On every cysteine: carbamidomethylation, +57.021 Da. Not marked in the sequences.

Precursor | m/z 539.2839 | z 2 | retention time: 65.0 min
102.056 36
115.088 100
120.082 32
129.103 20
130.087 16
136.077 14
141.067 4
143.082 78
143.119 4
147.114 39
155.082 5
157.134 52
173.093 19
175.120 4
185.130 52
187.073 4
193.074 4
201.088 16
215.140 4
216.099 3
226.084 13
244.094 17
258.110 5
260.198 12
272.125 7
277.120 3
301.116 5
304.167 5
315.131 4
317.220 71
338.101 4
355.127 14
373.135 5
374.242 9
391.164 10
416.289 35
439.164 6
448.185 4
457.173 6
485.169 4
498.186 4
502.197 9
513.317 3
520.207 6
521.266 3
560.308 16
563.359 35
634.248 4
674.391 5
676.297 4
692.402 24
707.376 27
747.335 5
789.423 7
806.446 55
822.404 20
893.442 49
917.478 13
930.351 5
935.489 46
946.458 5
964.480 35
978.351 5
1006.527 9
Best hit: AAENEFVGLK (prob. 99%)
Theoretical neutral mass: 1076.5502 Da
Precursor mass error: +2.8 ppm
Share of listed intensity explained: 67%
Bonds covered: 9 of 9
From protein: Keratin, type II cytoskeletal 2 oral (KRT76, Q01546)
Stretches of unproven order: none
Ions assigned:
147.114  y1
260.198  y2
317.220  y3
416.289  y4
563.359  y5
692.402  y6
806.446  y7
935.489  y8
1006.527  y9
143.082  b2
272.125  b3
129.103  y1-H2O
130.087  y1-NH3
674.391  y6-H2O
789.423  y7-NH3
917.478  y8-H2O
498.186  b5-NH3
115.088  a2
173.093  internal AE-CO
201.088  internal AE
216.099  internal EN-CO
226.084  internal EN-H2O
244.094  internal EN
277.120  internal EF
304.167  internal FVG
315.131  internal AEN
355.127  internal ENE-H2O
373.135  internal ENE
391.164  internal NEF
520.207  internal ENEF
102.056  immonium E
120.082  immonium F

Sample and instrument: The sample comes from Homo sapiens. Experimental condition: material: saliva; clinical group: healthy; fraction: 2. The fragments were produced by HCD.